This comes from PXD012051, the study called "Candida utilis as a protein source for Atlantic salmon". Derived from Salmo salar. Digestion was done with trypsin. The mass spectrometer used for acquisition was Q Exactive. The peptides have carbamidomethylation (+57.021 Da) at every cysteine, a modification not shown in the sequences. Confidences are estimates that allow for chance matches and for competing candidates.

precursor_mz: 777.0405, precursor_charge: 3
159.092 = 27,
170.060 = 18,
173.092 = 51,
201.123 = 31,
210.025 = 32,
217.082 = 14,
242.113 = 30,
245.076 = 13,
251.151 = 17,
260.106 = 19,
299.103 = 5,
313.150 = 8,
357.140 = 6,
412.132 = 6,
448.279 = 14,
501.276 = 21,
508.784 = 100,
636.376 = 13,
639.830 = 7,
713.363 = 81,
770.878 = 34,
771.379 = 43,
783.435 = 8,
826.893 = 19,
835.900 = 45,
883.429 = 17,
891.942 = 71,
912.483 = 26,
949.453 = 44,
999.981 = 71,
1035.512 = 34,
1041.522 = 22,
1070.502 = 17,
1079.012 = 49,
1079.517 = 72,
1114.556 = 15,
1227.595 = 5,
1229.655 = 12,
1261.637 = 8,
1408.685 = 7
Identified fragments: 173.092 [b2]; 217.082 [TD internal]; 242.113 [b3-H2O]; 245.076 [ED internal]; 313.150 [b4-H2O]; 508.784 [y8++]; 639.830 [y10++]; 713.363 [y11++]; 770.878 [y12++]; 771.379 [y12++ isotope]; 826.893 [y13-NH3++]; 883.429 [y14-NH3++]; 891.942 [y14++]; 949.453 [y15++]; 999.981 [y16++]; 1070.502 [y18-NH3++]; 1079.012 [y18++]; 1079.517 [y18++ isotope]; 1114.556 [y9-NH3]; 1261.637 [y10-NH3]; 1408.685 [y11-NH3]
Hits: {"TASATDIEDFFDTTNQQIRR": 0.90}
Calculated mass: 2328.0982 Da
Error: +0.6 ppm
Bond coverage: 8 of 19
Protein match: Complement C4 (LOC106573398, A0ABM3EVL7)